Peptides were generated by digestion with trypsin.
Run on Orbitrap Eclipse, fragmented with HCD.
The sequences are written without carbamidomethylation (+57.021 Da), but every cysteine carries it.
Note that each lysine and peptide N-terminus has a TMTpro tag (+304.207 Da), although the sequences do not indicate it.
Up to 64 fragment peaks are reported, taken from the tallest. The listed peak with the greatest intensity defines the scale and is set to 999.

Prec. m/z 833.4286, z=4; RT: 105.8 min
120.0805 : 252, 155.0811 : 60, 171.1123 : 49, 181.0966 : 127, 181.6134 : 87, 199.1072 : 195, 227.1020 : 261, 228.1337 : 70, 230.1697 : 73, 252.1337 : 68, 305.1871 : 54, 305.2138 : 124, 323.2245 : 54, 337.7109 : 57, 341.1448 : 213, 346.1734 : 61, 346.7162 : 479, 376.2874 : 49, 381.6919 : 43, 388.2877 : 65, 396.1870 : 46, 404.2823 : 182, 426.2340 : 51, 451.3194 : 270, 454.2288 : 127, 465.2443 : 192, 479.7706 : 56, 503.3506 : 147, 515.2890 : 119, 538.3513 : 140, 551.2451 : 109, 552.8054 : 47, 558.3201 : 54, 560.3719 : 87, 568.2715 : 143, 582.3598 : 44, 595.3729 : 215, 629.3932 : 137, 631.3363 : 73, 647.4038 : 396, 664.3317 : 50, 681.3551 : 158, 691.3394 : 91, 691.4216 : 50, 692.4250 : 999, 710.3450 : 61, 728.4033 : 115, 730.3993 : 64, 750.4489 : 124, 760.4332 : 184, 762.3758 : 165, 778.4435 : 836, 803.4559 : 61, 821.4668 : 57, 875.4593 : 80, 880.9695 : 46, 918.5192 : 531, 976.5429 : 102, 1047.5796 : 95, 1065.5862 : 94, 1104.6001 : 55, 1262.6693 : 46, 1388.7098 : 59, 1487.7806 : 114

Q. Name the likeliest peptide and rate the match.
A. VVGSMPTAGSAGS[Phospho]VPENLNLFPEPGSK
Probability: 85%
Not ruled out: VVGSMPTAGS[Phospho]AGSVPENLNLFPEPGSK, probability 10%

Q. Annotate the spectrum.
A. 120.0805 [F immonium], 155.0811 [int PG], 171.1123 [int PT-CO], 181.0966 [int PT-H2O], 199.1072 [int PT], 227.1020 [int PE], 228.1337 [int NL], 305.2138 [tag ion], 337.7109 [y4-H2O^2], 341.1448 [int PEN], 346.7162 [y4^2], 376.2874 [a1], 404.2823 [b1], 451.3194 [y1], 454.2288 [int PENL], 503.3506 [b2], 538.3513 [y2], 560.3719 [b3], 568.2715 [int PENLN], 595.3729 [y3], 629.3932 [b4-H2O], 647.4038 [b4], 681.3551 [int PENLNL], 692.4250 [y4], 750.4489 [a5], 778.4435 [b5], 803.4559 [y5-H2O], 821.4668 [y5], 918.5192 [y6], 976.5429 [b7], 1047.5796 [b8], 1065.5862 [y7], 1104.6001 [b9], 1262.6693 [b11], 1388.7098 [b13-H3PO4], 1487.7806 [b14-H3PO4]

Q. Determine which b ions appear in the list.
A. b1, b2, b3, b4, b5, b7, b8, b9 and b11.

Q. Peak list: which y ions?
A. y1, y2, y3, y4, y5, y6 and y7.